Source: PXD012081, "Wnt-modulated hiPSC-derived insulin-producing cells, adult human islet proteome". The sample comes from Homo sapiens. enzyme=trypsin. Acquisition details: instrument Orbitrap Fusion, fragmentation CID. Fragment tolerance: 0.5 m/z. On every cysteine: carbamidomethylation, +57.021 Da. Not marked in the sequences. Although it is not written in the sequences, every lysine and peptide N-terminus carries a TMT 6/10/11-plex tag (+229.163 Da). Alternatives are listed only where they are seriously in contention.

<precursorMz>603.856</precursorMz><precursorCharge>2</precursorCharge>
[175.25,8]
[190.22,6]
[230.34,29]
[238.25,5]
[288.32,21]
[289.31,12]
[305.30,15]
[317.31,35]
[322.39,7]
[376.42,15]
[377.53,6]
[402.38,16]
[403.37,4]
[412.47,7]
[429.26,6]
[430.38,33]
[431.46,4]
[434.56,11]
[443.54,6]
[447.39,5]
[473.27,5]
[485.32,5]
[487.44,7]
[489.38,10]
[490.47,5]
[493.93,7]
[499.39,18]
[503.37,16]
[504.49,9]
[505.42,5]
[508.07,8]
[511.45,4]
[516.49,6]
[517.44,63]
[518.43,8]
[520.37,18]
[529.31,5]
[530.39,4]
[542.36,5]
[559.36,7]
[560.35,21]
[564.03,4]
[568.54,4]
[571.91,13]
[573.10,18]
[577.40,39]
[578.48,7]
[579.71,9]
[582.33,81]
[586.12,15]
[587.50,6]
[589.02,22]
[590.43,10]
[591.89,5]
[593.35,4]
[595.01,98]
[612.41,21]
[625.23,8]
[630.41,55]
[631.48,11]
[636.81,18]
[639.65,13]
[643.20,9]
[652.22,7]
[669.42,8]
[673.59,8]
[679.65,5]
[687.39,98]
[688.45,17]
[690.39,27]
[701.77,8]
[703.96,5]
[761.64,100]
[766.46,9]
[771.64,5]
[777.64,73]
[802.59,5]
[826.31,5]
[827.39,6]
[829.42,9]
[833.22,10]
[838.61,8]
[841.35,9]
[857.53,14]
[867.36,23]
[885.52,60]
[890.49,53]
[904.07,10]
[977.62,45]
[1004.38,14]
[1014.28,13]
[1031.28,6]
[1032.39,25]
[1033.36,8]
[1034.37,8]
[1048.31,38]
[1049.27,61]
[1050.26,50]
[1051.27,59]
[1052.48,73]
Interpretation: SLSLGPTFR
Certainty: confident, 99%
Other candidates: none close
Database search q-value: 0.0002; Protein: Rho family-interacting cell polarization regulator 1 (RIPOR1, Q6ZS17); Observed mass: 1205.697 Da
Annotation: y1 175.25 | b1 317.31 | y2 322.39 | a2 402.38 | b2 430.38 | b2 13C 431.46 | a3 489.38 | b3-H2O 499.39 | b3 517.44 | b3 13C 518.43 | y4 520.37 | y5-H2O 559.36 | y5-NH3 560.35 | y5 577.40 | y5 13C 578.48 | p-H2O²⁺ 595.01 | b4-H2O 612.41 | b4 630.41 | b4 13C 631.48 | b5-H2O 669.42 | b5 687.39 | b5 13C 688.45 | y6 690.39 | b6-H2O 766.46 | y7 777.64 | b7 885.52 | y8 890.49